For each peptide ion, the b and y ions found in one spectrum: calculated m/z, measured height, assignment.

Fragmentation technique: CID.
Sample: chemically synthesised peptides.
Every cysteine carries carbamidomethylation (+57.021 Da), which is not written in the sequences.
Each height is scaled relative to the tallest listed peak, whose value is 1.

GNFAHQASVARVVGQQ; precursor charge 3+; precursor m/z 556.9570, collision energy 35
[172.072]=0.001 "b2"
[264.122]=0.001 "b5^2"
[275.135]=0.018 "y2"
[319.140]=0.002 "b3"
[332.156]=0.189 "y3"
[343.701]=0.001 "y6^2"
[363.670]=0.002 "b7^2"
[379.219]=0.005 "y7^2"
[407.186]=0.010 "b8^2"
[428.754]=0.004 "y8^2"
[431.225]=0.038 "y4"
[456.720]=0.021 "b9^2"
[472.270]=0.004 "y9^2"
[492.238]=0.017 "b10^2"
[507.788]=0.003 "y10^2"
[527.236]=0.003 "b5"
[530.293]=0.026 "y5"
[570.289]=0.053 "b11^2"
[571.817]=0.002 "y11^2"
[619.823]=0.101 "b12^2"
[640.347]=0.003 "y12^2"
[655.295]=0.028 "b6"
[669.357]=1.000 "b13^2"
[675.865]=0.009 "y13^2"
[686.394]=0.018 "y6"
[697.868]=0.255 "b14^2"
[726.332]=0.006 "b7"
[749.400]=0.006 "y14^2"
[757.432]=0.020 "y7"
[761.897]=0.450 "b15^2"
[806.421]=0.001 "y15^2"
[813.364]=0.007 "b8"
[856.500]=0.005 "y8"
[912.432]=0.007 "b9"
[943.532]=0.002 "y9"
[983.469]=0.001 "b10"
[1014.569]=0.001 "y10"
[1238.639]=0.001 "b12"

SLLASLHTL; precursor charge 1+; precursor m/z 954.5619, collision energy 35
[314.207]=0.005 "b3"
[370.208]=0.224 "y3"
[385.245]=0.016 "b4"
[472.277]=0.017 "b5"
[483.293]=0.039 "y4"
[570.325]=0.085 "y5"
[585.361]=0.064 "b6"
[641.362]=0.076 "y6"
[722.420]=0.589 "b7"
[754.446]=0.088 "y7"
[823.467]=1.000 "b8"
[867.530]=0.002 "y8"

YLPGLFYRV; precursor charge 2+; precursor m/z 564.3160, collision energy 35
[274.187]=0.005 "y2"
[277.155]=0.114 "b2"
[349.205]=0.001 "y5^2"
[374.207]=0.002 "b3"
[377.716]=0.001 "y6^2"
[426.242]=1.000 "y7^2"
[431.229]=0.004 "b4"
[437.251]=0.023 "y3"
[482.784]=0.008 "y8^2"
[505.777]=0.077 "b8^2"
[544.313]=0.048 "b5"
[584.319]=0.071 "y4"
[691.381]=0.015 "b6"
[697.403]=0.015 "y5"
[754.425]=0.021 "y6"
[851.477]=0.373 "y7"
[854.445]=0.005 "b7"
[964.561]=0.001 "y8"
[1010.546]=0.003 "b8"

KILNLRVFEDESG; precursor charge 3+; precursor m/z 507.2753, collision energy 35
[163.071]=0.079 "y2"
[235.160]=0.001 "b4^2"
[242.186]=0.007 "b2"
[291.702]=0.001 "b5^2"
[292.114]=0.006 "y3"
[355.270]=0.005 "b3"
[369.753]=0.027 "b6^2"
[407.141]=0.023 "y4"
[419.287]=0.018 "b7^2"
[469.313]=0.044 "b4"
[469.714]=0.044 "y8^2"
[492.821]=0.062 "b8^2"
[526.256]=0.004 "y9^2"
[536.183]=0.014 "y5"
[557.343]=0.131 "b9^2"
[582.397]=0.006 "b5"
[583.278]=0.016 "y10^2"
[614.856]=0.153 "b10^2"
[639.820]=0.028 "y11^2"
[679.377]=1.000 "b11^2"
[683.252]=0.006 "y6"
[696.362]=0.036 "y12^2"
[722.893]=0.398 "b12^2"
[738.498]=0.002 "b6"
[782.320]=0.005 "y7"
[837.567]=0.001 "b7"
[938.421]=0.001 "y8"
[984.635]=0.001 "b8"
[1228.705]=0.001 "b10"

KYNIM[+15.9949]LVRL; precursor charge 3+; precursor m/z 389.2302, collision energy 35
[132.102]=0.060 "y1"
[136.074]=0.008 "imm. Y"
[194.139]=0.022 "y3^2"
[250.681]=0.061 "y4^2"
[260.150]=0.033 "b4^2"
[288.203]=0.167 "y2"
[292.166]=0.050 "b2"
[324.199]=0.398 "y5^2"
[333.668]=1.000 "b5^2"
[380.741]=0.347 "y6^2"
[390.210]=0.001 "b6^2"
[406.208]=0.058 "b3"
[437.763]=0.034 "y7^2"
[439.744]=0.031 "b7^2"
[500.355]=0.860 "y4"
[517.794]=0.241 "b8^2"
[519.293]=0.411 "b4"
[519.294]=0.411 "y8^2"
[647.391]=0.039 "y5"
[666.328]=0.135 "b5"
[779.412]=0.022 "b6"
[878.480]=0.001 "b7"

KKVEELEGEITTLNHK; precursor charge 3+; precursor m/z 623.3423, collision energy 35
[243.158]=0.018 "b4^2"
[256.153]=0.005 "y4^2"
[257.197]=0.008 "b2"
[284.172]=0.010 "y2"
[306.677]=0.003 "y5^2"
[356.266]=0.014 "b3"
[357.201]=0.018 "y6^2"
[364.221]=0.004 "b6^2"
[398.215]=0.017 "y3"
[413.743]=0.011 "y7^2"
[457.253]=0.011 "b8^2"
[478.264]=0.006 "y8^2"
[485.308]=0.018 "b4"
[506.775]=0.028 "y9^2"
[511.299]=0.024 "y4"
[521.774]=0.033 "b9^2"
[571.296]=0.029 "y10^2"
[578.316]=0.061 "b10^2"
[612.346]=0.166 "y5"
[614.351]=0.193 "b5"
[679.364]=0.015 "b12^2"
[692.359]=0.044 "y12^2"
[713.394]=0.102 "y6"
[727.435]=0.110 "b6"
[735.906]=0.011 "b13^2"
[756.881]=0.031 "y13^2"
[792.928]=0.009 "b14^2"
[806.415]=0.071 "y14^2"
[826.478]=0.034 "y7"
[856.477]=0.037 "b7"
[861.457]=0.076 "b15^2"
[870.462]=1.000 "y15^2"
[913.499]=0.010 "b8"
[955.521]=0.007 "y8"
[1012.542]=0.016 "y9"
[1042.542]=0.027 "b9"
[1141.585]=0.004 "y10"
[1155.626]=0.009 "b10"
[1256.673]=0.002 "b11"
[1357.721]=0.001 "b12"
[1383.711]=0.001 "y12"
[1584.848]=0.001 "b14"

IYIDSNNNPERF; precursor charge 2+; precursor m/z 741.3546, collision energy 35
[277.155]=0.306 "b2"
[322.187]=0.123 "y2"
[390.239]=0.090 "b3"
[445.709]=0.004 "y7^2"
[451.230]=0.050 "y3"
[489.225]=0.024 "y8^2"
[505.266]=0.143 "b4"
[548.283]=1.000 "y4"
[592.298]=0.043 "b5"
[603.281]=0.502 "y10^2"
[658.815]=0.620 "b11^2"
[662.326]=0.222 "y5"
[684.813]=0.121 "y11^2"
[706.341]=0.072 "b6"
[776.369]=0.128 "y6"
[820.384]=0.081 "b7"
[890.411]=0.119 "y7"
[934.427]=0.301 "b8"
[977.444]=0.277 "y8"
[1031.479]=0.020 "b9"
[1092.470]=0.453 "y9"
[1160.522]=0.068 "b10"
[1205.555]=0.352 "y10"
[1316.623]=0.008 "b11"
[1368.618]=0.010 "y11"

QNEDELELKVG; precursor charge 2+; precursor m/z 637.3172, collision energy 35
[243.109]=0.047 "b2"
[273.168]=0.007 "y5^2"
[303.203]=0.457 "y3"
[329.710]=0.005 "y6^2"
[372.151]=0.052 "b3"
[394.232]=0.017 "y7^2"
[416.287]=0.343 "y4"
[451.745]=0.025 "y8^2"
[487.178]=0.064 "b4"
[516.266]=0.036 "y9^2"
[545.329]=0.420 "y5"
[550.267]=0.155 "b9^2"
[573.288]=0.070 "y10^2"
[599.801]=1.000 "b10^2"
[616.221]=0.219 "b5"
[658.413]=0.183 "y6"
[729.305]=0.065 "b6"
[787.456]=0.130 "y7"
[858.348]=0.157 "b7"
[902.483]=0.094 "y8"
[971.432]=0.333 "b8"
[1031.526]=0.076 "y9"
[1099.527]=0.189 "b9"
[1145.568]=0.015 "y10"

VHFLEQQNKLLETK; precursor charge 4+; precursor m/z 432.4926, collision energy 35
[147.113]=0.029 "y1"
[189.105]=0.014 "y3^2"
[237.135]=0.055 "b2"
[244.494]=0.009 "y6^3"
[245.647]=0.065 "y4^2"
[248.160]=0.147 "y2"
[249.147]=0.042 "b4^2"
[282.508]=0.009 "y7^3"
[302.189]=0.034 "y5^2"
[313.668]=0.433 "b5^2"
[325.194]=0.064 "y8^3"
[366.237]=0.030 "y6^2"
[367.880]=0.343 "y9^3"
[375.533]=0.088 "b9^3"
[377.203]=0.790 "y3"
[377.698]=0.790 "b6^2"
[384.203]=0.108 "b3"
[410.894]=0.085 "y10^3"
[413.228]=0.098 "b10^3"
[423.258]=0.374 "y7^2"
[441.727]=0.109 "b7^2"
[450.922]=0.091 "b11^3"
[487.287]=1.000 "y8^2"
[490.287]=0.400 "y4"
[497.287]=0.360 "b4"
[497.612]=0.360 "y12^3"
[527.619]=0.022 "b13^3"
[543.298]=0.247 "y13^3"
[551.317]=0.748 "y9^2"
[562.796]=0.740 "b9^2"
[603.371]=0.043 "y5"
[615.838]=0.064 "y10^2"
[619.338]=0.834 "b10^2"
[626.330]=0.242 "b5"
[672.380]=0.026 "y11^2"
[675.880]=0.077 "b11^2"
[731.466]=0.010 "y6"
[740.401]=0.006 "b12^2"
[754.388]=0.033 "b6"
[814.444]=0.001 "y13^2"
[845.509]=0.001 "y7"
[882.447]=0.005 "b7"
[973.568]=0.001 "y8"
[996.490]=0.011 "b8"

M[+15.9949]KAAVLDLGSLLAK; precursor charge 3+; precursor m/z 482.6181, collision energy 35
[147.113]=0.021 "y1"
[166.121]=0.010 "y3^2"
[174.091]=0.002 "b3^2"
[209.610]=0.007 "b4^2"
[218.150]=0.070 "y2"
[259.144]=0.011 "b5^2"
[266.179]=0.004 "y5^2"
[276.138]=0.014 "b2"
[294.689]=0.002 "y6^2"
[315.686]=0.123 "b6^2"
[331.234]=0.038 "y3"
[347.175]=0.045 "b3"
[351.231]=0.197 "y7^2"
[373.199]=0.303 "b7^2"
[408.745]=0.145 "y8^2"
[418.212]=0.042 "b4"
[429.741]=0.989 "b8^2"
[458.252]=0.140 "b9^2"
[465.287]=0.299 "y9^2"
[501.768]=0.040 "b10^2"
[517.280]=0.130 "b5"
[531.350]=0.146 "y5"
[550.340]=0.023 "y11^2"
[558.310]=0.045 "b11^2"
[585.858]=0.011 "y12^2"
[588.372]=1.000 "y6"
[614.852]=0.116 "b12^2"
[630.364]=0.142 "b6"
[650.371]=0.083 "b13^2"
[701.456]=0.118 "y7"
[745.391]=0.323 "b7"
[816.483]=0.120 "y8"
[858.475]=0.005 "b8"
[929.567]=0.005 "y9"

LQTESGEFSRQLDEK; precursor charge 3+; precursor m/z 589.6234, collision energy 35
[242.150]=0.068 "b2"
[276.155]=0.046 "y2"
[316.666]=0.001 "y5^2"
[343.198]=0.009 "b3"
[391.182]=0.002 "y3"
[438.233]=0.002 "y7^2"
[472.240]=0.004 "b4"
[504.266]=0.001 "y4"
[511.767]=0.010 "y8^2"
[559.272]=0.004 "b5"
[568.273]=0.003 "b10^2"
[576.288]=0.003 "y9^2"
[604.799]=0.012 "y10^2"
[648.315]=0.046 "y11^2"
[712.836]=0.087 "y12^2"
[745.336]=0.002 "b7"
[746.357]=0.086 "b13^2"
[763.360]=1.000 "y13^2"
[810.879]=0.004 "b14^2"
[827.389]=0.035 "y14^2"
[875.458]=0.001 "y7"
[892.405]=0.001 "b8"
[979.437]=0.001 "b9"
[1022.527]=0.002 "y8"
[1295.623]=0.001 "y11"

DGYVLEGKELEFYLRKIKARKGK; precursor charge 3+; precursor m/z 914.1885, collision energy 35
[280.187]=0.002 "y5^2"
[332.229]=0.006 "y3"
[336.119]=0.063 "b3"
[344.235]=0.007 "y6^2"
[400.777]=0.001 "y7^2"
[435.187]=0.057 "b4"
[488.330]=0.010 "y4"
[496.240]=0.011 "b9^2"
[542.875]=0.016 "y9^2"
[548.271]=0.031 "b5"
[559.367]=0.018 "y5"
[599.417]=0.021 "y10^2"
[617.304]=0.008 "b11^2"
[677.314]=0.032 "b6"
[680.949]=0.029 "y11^2"
[687.462]=0.027 "y6"
[690.838]=0.037 "b12^2"
[734.336]=0.012 "b7"
[754.483]=0.244 "y12^2"
[772.369]=0.017 "b13^2"
[800.547]=0.042 "y7"
[819.004]=0.066 "y13^2"
[828.911]=0.024 "b14^2"
[862.430]=0.035 "b8"
[906.962]=0.006 "b15^2"
[928.641]=0.036 "y8"
[940.067]=0.236 "y15^2"
[971.009]=0.020 "b16^2"
[991.473]=0.028 "b9"
[1004.115]=0.156 "y16^2"
[1027.552]=0.031 "b17^2"
[1032.626]=1.000 "y17^2"
[1084.743]=0.011 "y9"
[1091.599]=0.029 "b18^2"
[1097.147]=0.390 "y18^2"
[1104.557]=0.020 "b10"
[1153.689]=0.858 "y19^2"
[1197.827]=0.015 "y10"
[1203.223]=0.165 "y20^2"
[1205.168]=0.018 "b20^2"
[1233.600]=0.044 "b11"
[1269.216]=0.006 "b21^2"
[1284.755]=0.005 "y21^2"
[1297.726]=0.023 "b22^2"
[1313.266]=0.002 "y22^2"
[1380.668]=0.006 "b12"
[1507.958]=0.009 "y12"
[1543.731]=0.002 "b13"
[1656.816]=0.002 "b14"
[1812.917]=0.001 "b15"
[1879.128]=0.001 "y15"

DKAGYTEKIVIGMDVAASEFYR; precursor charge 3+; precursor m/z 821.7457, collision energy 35
[243.129]=0.010 "y3^2"
[244.129]=0.018 "b2"
[268.129]=0.024 "b5^2"
[307.650]=0.009 "y4^2"
[315.166]=0.025 "b3"
[338.182]=0.084 "y2"
[351.166]=0.017 "y5^2"
[372.188]=0.042 "b4"
[383.174]=0.040 "b7^2"
[422.203]=0.010 "y7^2"
[447.222]=0.032 "b8^2"
[485.251]=0.127 "y3"
[529.251]=0.047 "y9^2"
[535.251]=0.140 "b5"
[553.298]=0.111 "b10^2"
[609.840]=0.165 "b11^2"
[614.293]=0.276 "y4"
[623.282]=0.042 "y11^2"
[636.299]=0.064 "b6"
[638.351]=0.121 "b12^2"
[701.325]=0.506 "y5"
[729.358]=0.169 "y13^2"
[761.385]=0.430 "b14^2"
[765.341]=0.287 "b7"
[772.362]=0.858 "y6"
[785.900]=0.217 "y14^2"
[810.919]=0.465 "b15^2"
[843.400]=1.000 "y7"
[846.437]=0.230 "b16^2"
[881.956]=0.550 "b17^2"
[893.436]=0.142 "b8"
[914.469]=0.154 "y16^2"
[925.472]=0.318 "b18^2"
[942.468]=0.414 "y8"
[989.993]=0.318 "b19^2"
[1006.520]=0.209 "b9"
[1046.525]=0.133 "y18^2"
[1057.495]=0.341 "y9"
[1075.035]=0.116 "y19^2"
[1105.589]=0.216 "b10"
[1110.554]=0.301 "y20^2"
[1145.059]=0.306 "b21^2"
[1174.601]=0.057 "y21^2"
[1188.535]=0.167 "y10"
[1218.673]=0.092 "b11"
[1245.557]=0.343 "y11"
[1275.694]=0.044 "b12"
[1358.641]=0.112 "y12"
[1406.735]=0.014 "b13"
[1457.709]=0.011 "y13"
[1521.762]=0.004 "b14"
[1570.793]=0.012 "y14"
[1698.888]=0.005 "y15"

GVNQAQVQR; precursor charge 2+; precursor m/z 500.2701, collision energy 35
[157.097]=0.026 "b2"
[175.119]=0.074 "y1"
[265.656]=0.001 "y4^2"
[271.140]=0.054 "b3"
[301.174]=0.001 "y5^2"
[303.178]=0.233 "y2"
[365.204]=0.019 "y6^2"
[399.199]=0.094 "b4"
[402.246]=0.293 "y3"
[422.225]=1.000 "y7^2"
[470.236]=0.199 "b5"
[530.305]=0.358 "y4"
[598.294]=0.119 "b6"
[601.342]=0.409 "y5"
[697.363]=0.098 "b7"
[729.400]=0.114 "y6"
[825.421]=0.081 "b8"
[843.443]=0.077 "y7"